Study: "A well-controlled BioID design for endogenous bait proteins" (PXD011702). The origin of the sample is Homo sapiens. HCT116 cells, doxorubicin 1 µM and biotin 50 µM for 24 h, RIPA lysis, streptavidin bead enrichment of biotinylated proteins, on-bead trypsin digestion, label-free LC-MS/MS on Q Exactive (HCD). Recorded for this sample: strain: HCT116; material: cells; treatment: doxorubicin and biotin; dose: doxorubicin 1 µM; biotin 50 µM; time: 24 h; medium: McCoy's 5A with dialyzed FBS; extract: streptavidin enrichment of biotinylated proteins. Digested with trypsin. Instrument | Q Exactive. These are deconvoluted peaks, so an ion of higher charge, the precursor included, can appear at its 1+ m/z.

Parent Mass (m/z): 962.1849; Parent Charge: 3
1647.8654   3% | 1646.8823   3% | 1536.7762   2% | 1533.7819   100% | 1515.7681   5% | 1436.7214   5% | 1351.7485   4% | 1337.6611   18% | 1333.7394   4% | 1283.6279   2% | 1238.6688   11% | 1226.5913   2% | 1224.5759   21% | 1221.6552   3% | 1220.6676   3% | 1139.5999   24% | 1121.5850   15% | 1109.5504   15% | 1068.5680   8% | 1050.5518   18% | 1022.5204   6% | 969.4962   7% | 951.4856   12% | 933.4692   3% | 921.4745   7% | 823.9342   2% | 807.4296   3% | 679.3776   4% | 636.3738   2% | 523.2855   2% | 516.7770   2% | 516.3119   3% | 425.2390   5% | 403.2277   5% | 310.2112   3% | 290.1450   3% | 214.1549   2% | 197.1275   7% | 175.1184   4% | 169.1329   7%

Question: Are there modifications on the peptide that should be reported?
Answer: No, none.

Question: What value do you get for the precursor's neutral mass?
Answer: 2883.533 Da, which is the difference m/z − 1.00728 multiplied by 3.

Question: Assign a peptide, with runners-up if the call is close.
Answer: QILGQLDGGSVAVLPVIDSTNQYLLDR
Confidence: very high, 99%

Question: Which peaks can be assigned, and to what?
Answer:
175.1184 → y1
290.1450 → y2
403.2277 → y3
516.3119 → y4
679.3776 → y5
807.4296 → y6
921.4745 → y7
1022.5204 → y8
1109.5504 → y9
1224.5759 → y10
1337.6611 → y11
1436.7214 → y12
1533.7819 → y13
1646.8823 → y14
823.9342 → y14 2+
969.4962 → b10
1068.5680 → b11
1139.5999 → b12
1238.6688 → b13
1351.7485 → b14
1515.7681 → y13-H2O
523.2855 → b5-NH3
636.3738 → b6-NH3
951.4856 → b10-H2O
1050.5518 → b11-H2O
1121.5850 → b12-H2O
1220.6676 → b13-H2O
1221.6552 → b13-NH3
1333.7394 → b14-H2O
214.1549 → a2
169.1329 → internal PV-CO
197.1275 → internal PV
310.2112 → internal VLP
425.2390 → internal PVID

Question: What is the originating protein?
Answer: Bifunctional ligase/repressor BirA (birA, P06709, Escherichia coli), residues 71 to 97.